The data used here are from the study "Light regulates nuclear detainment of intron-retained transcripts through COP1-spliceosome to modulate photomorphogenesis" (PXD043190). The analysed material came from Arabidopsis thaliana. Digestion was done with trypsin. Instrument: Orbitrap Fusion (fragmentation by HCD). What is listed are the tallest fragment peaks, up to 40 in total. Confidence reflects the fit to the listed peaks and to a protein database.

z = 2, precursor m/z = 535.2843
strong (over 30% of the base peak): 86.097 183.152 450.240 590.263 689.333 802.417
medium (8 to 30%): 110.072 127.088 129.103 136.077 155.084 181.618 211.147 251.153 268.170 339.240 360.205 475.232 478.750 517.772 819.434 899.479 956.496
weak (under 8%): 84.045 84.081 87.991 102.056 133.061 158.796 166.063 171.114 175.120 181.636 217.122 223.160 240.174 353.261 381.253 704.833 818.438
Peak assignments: {"y1 +R": 175.120, "y3 +QG": 360.205, "y4 +D": 475.232, "y5 +D": 590.263, "y6 +V": 689.333, "y7 +L": 802.417, "y8 +P": 899.479, "y8(2+)": 450.240, "y9 +G": 956.496, "y9(2+)": 478.750, "b2 +LG": 171.114, "b3 +P": 268.170, "b4 +L": 381.253, "a3": 240.174, "a4": 353.261, "internal-GP-CO": 127.088, "internal-GP": 155.084, "internal-PL-CO": 183.152, "internal-PL": 211.147, "Imm-Q-NH3": 84.045, "Imm-L/I": 86.097}
Peptide: LGPLVDDQGR
Certainty: almost certain, 99%
Modified residues: none
Monoisotopic mass: 1068.5564 Da
Precursor error: -2.2 ppm
Explained intensity: 78%
Measured neutral mass: 1068.554 Da
Order taken from the database: Q8-G9